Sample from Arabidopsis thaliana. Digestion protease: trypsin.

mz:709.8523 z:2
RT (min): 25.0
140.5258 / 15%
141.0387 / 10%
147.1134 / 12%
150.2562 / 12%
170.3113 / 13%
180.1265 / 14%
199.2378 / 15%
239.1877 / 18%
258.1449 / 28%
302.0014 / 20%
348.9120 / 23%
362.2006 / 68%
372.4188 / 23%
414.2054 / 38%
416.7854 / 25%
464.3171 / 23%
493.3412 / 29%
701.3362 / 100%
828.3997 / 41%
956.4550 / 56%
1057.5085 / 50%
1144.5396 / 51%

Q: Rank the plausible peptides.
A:
* RQEVNSNQTSQK | 0.99

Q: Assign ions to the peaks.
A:
701.3362: precursor-NH3++
362.2006: y3
956.4550: b8
1144.5396: b10
1057.5085: b9
828.3997: b7
414.2054: b3
258.1449: y2-NH3
147.1134: y1